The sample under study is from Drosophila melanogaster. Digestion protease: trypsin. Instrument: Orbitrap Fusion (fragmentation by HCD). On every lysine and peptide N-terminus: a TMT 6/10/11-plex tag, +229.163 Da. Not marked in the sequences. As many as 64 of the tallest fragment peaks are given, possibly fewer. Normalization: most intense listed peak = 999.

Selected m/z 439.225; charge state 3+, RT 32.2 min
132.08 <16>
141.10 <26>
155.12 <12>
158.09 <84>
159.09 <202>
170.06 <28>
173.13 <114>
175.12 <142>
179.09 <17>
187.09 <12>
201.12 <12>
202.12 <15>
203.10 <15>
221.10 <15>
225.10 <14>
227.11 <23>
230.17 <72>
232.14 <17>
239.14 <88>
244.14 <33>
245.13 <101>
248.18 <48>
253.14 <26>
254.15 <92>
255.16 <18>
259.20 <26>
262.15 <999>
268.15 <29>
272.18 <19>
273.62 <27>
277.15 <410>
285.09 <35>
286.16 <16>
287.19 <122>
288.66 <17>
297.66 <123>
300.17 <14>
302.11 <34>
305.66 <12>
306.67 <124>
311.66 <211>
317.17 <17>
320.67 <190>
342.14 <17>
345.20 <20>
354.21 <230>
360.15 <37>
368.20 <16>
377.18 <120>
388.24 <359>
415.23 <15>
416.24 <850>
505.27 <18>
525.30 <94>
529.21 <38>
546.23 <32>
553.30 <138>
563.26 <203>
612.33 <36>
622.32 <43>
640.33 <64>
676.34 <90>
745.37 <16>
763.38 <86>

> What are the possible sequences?
GEHSLWDSR
Certainty: near certain
Runners-up: -

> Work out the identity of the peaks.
[(175.12, "y_1"), (262.15, "y_2"), (377.18, "y_3"), (563.26, "y_4"), (676.34, "y_5"), (763.38, "y_6"), (287.19, "b_1"), (416.24, "b_2"), (553.30, "b_3"), (277.15, "b_3 2+"), (640.33, "b_4"), (320.67, "b_4 2+"), (158.09, "y_1-NH3"), (244.14, "y_2-H2O"), (245.13, "y_2-NH3"), (360.15, "y_3-NH3"), (546.23, "y_4-NH3"), (273.62, "y_4-NH3 2+"), (745.37, "y_6-H2O"), (268.15, "b_3-H2O 2+"), (622.32, "b_4-H2O"), (311.66, "b_4-H2O 2+"), (368.20, "b_5-H2O 2+"), (259.20, "a_1"), (388.24, "a_2"), (525.30, "a_3"), (612.33, "a_4"), (173.13, "internal SL-CO"), (201.12, "internal SL"), (225.10, "internal HS"), (272.18, "internal LW-CO"), (300.17, "internal LW"), (302.11, "internal WD"), (159.09, "imm. W"), (230.17, "whole tag")]